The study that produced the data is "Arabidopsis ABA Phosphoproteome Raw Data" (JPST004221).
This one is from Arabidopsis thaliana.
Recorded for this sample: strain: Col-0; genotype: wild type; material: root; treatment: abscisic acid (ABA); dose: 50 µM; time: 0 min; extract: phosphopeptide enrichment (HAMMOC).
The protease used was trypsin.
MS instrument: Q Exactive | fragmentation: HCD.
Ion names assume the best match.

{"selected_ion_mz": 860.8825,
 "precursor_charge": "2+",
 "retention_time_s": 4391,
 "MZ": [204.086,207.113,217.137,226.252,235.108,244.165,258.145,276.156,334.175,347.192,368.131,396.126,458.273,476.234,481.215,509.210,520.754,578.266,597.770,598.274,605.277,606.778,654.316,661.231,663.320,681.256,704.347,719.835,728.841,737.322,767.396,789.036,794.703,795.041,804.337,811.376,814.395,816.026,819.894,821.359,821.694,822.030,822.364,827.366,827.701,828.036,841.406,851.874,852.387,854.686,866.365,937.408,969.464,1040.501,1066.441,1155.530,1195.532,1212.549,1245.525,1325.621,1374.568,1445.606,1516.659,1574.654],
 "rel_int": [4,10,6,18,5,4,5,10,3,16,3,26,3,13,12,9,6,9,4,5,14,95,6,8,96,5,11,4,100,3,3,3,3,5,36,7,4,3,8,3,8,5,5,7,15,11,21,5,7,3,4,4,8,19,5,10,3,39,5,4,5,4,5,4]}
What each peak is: y2+ +EK 276.156, y3+ +A 347.192, y4+ +E 476.234, y5+ +E 605.277, y6+ +V 704.347, y7+ +H 841.406, y8+ +Q 969.464, y9+ +A 1040.501, y9++ 520.754, y10+ +D 1155.530, y10++ 578.266, y11+ +G 1212.549, y11++ 606.778, y12++ +L 663.320, y13++ +M 728.841, y14++ +C[+47.9847] 804.337, b3+ +IC[+47.9847]M 396.126, b4+ +L 509.210, b6+ +GD 681.256, b11+ 1245.525, b12+ +E 1374.568, b13+ +A 1445.606, b14+ +E 1574.654, y2-H2O+ 258.145, y11-NH3+ 1195.532, y11-H2O++ 597.770, y12-H2O++ 654.316, y13-H2O++ 719.835, a3+ 368.131, a4+ 481.215, precursor-H2O++ 851.874, y11-H2O++ M+1 598.274
Peptide matches:
1. IC[+47.9847]MLGDAQHVEEAEK, 90%
Modifications: trioxidation on C2
Formula: C69H113N19O28S2
Calculated mass: 1719.7444 Da
Precursor mass error: +3.5 ppm
Share of listed intensity explained: 77%
Bond coverage: 14 of 14
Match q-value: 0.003
Neutral mass: 1719.750 Da